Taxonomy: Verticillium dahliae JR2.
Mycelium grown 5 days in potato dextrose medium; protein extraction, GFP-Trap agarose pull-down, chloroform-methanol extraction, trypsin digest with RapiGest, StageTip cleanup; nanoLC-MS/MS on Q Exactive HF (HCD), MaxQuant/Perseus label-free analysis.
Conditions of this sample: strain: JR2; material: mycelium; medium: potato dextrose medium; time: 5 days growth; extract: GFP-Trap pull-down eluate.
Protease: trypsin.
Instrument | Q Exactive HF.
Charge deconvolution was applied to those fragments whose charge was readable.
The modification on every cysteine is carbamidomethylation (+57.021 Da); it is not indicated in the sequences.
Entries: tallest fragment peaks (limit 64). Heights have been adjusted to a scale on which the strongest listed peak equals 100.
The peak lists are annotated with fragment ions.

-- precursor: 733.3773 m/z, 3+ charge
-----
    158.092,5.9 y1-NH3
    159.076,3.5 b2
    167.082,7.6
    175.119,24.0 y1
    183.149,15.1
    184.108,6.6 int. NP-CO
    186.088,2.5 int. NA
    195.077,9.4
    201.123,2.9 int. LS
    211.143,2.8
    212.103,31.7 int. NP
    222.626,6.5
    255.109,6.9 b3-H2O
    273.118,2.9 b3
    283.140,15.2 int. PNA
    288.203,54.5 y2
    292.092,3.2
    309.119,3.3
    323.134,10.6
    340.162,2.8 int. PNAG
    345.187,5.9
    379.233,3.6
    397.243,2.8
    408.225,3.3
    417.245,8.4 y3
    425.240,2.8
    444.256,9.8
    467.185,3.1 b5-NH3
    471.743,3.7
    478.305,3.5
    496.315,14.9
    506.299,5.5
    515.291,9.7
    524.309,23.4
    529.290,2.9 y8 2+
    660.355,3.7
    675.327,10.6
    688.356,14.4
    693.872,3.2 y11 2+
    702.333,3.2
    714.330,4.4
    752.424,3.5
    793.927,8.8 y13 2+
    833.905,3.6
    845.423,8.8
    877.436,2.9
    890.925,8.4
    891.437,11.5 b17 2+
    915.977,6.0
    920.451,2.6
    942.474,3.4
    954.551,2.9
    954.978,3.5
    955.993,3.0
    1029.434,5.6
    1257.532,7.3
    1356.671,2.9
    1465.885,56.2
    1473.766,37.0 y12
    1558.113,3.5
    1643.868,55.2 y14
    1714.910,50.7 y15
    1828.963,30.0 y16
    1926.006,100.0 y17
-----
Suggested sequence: ASNPNAGLSTVEQNRLEEIR (99%)
Mods: none | Chemical formula: C90H152N30O34 | Calculated mass: 2197.1087 Da | Precursor error: +0.6 ppm | Share of listed intensity explained: 60% | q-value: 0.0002 | Precursor neutral mass: 2197.110 Da | Order not fixed by the main ion series: A1-S2, T10-E12, Q13-E17